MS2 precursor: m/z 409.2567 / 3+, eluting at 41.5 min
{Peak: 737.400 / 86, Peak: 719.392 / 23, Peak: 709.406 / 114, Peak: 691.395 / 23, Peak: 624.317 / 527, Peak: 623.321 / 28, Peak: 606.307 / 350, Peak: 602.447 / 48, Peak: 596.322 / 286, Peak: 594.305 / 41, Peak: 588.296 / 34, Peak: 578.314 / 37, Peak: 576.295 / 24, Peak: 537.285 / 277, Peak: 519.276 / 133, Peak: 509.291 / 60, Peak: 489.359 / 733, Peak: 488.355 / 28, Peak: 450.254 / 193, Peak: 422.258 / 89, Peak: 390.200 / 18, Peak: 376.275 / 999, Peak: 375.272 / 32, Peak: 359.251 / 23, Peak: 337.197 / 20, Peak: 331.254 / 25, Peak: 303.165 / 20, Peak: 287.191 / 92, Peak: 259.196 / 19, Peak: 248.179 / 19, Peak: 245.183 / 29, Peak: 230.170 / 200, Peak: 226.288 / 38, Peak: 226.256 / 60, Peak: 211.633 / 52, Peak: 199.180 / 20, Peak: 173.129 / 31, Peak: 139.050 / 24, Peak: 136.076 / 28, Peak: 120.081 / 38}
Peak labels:
136.076	imm Y
230.170	cleaved tag
245.183	y2²⁺
259.196	a1
287.191	b1
359.251	y1-NH3
376.275	y1
422.258	a2
450.254	b2
489.359	y2
509.291	a3
519.276	b3-H2O
537.285	b3
596.322	a4
602.447	y3
606.307	b4-H2O
624.317	b4
709.406	a5
719.392	b5-H2O
737.400	b5
Top hit: [TMT6plex]-GYSSLLK[TMT6plex] - 99%
Modifications: a TMT 6/10/11-plex tag on the N-terminus and a TMT 6/10/11-plex tag on K7
Molecular formula: C51[13C]8H98N10[15N]2O15
Explained intensity: 88%
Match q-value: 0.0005
Protein match: Probable ATP-dependent RNA helicase DDX5 (DDX5, P17844)
Observed mass: 1224.748 Da

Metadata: In terms of species, the sample is from Homo sapiens. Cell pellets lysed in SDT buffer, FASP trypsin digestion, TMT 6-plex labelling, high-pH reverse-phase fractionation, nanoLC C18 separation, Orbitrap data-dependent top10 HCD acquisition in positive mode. Recorded for this sample: strain: SaOS-2; material: osteosarcoma cells; tmt mix: MST4 overexpression and empty vector control, three replicates each. The protease used was trypsin. The measurements used Orbitrap Fusion as the mass spectrometer and HCD for fragmentation.